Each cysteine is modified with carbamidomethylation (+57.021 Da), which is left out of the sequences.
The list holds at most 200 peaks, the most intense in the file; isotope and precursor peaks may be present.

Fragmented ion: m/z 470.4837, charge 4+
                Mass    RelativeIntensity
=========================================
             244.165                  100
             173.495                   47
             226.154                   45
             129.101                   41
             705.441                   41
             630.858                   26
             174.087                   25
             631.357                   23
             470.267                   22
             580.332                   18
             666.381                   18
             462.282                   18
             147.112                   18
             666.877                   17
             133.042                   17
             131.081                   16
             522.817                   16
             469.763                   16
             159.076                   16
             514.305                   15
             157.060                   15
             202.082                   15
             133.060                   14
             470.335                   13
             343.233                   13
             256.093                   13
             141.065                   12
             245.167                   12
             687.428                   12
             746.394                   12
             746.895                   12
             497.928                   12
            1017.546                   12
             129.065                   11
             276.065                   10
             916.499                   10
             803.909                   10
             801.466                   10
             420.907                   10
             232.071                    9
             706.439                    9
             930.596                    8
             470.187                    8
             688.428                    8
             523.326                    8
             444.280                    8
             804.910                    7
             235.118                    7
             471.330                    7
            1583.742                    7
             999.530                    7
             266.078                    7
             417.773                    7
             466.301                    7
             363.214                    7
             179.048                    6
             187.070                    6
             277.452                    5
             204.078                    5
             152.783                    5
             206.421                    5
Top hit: NSADCATDNPKPHKVPK - near certain
Theoretical neutral mass: 1877.9054 Da; Bonds covered: 12 of 16; Protein: Transcriptional regulator ATRX (Atrx, Q61687); Position in protein: 690-706; Precursor neutral mass: 1877.906 Da; Order taken from the database: N1-S2, P10-K11, P12-K14
Interpreted peaks:
129.101: y1-H2O+
131.081: SA-CO internal
133.042: imm(C(cam))
141.065: SA-H2O internal
147.112: y1+
159.076: SA internal
174.087: a2+
187.070: AD internal
202.082: b2+
226.154: y2-H2O+
235.118: PH internal
244.165: y2+
245.167: y2+ M+1
256.093: b3-NH3+
276.065: DC internal
343.233: y3+
363.214: KPH internal
420.907: y11+++
462.282: PHKV internal
497.928: y13+++
514.305: y9-NH3++
522.817: y9++
580.332: y10++
630.858: y11++
631.357: y11++ M+1
666.381: y12++
666.877: y12++ M+1
687.428: PKPHKV internal
688.428: PKPHKV internal M+1
705.441: y6+
706.439: y6+ M+1
746.394: y13++
746.895: y13++ M+1
803.909: y14++
930.596: y8+

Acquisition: The biological material was derived from Mus musculus. Protease used: trypsin. Acquisition details: instrument Orbitrap Fusion Lumos, fragmentation HCD.